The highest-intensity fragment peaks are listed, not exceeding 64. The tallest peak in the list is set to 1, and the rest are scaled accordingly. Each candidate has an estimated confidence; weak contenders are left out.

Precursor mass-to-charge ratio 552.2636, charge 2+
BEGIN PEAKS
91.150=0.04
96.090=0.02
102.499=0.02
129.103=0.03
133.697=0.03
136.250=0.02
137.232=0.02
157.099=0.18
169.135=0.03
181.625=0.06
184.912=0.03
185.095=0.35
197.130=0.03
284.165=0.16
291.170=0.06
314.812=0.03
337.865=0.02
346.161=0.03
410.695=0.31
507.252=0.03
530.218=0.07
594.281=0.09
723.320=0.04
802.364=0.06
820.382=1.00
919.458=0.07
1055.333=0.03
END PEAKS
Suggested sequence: SPVPESTDGSK (99%)
PTMs: none
Molecular formula: C45H74N12O20
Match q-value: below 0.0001
Neutral mass: 1102.513 Da
Residues whose order the peaks leave open: S1-P2, T7-D8, G9-K11
Marked peaks:
- 129.10: y1-H2O+
- 157.10: a2+
- 169.14: internal PV-CO
- 185.10: b2+
- 197.13: internal PV
- 284.17: b3+
- 291.17: y3+
- 410.70: y8++
- 507.25: y5+
- 530.22: internal PESTD
- 594.28: y6+
- 723.32: y7+
- 802.36: y8-H2O+
- 820.38: y8+
- 919.46: y9+

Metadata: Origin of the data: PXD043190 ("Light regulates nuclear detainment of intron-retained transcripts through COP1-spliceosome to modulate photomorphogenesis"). The sample was obtained from Arabidopsis thaliana. The sample: genotype: DCS1 overexpression (YFP tag); treatment: immunoprecipitation bait DCS1 (YFP tag). Protease: trypsin. MS instrument: Orbitrap Fusion | fragmentation: HCD.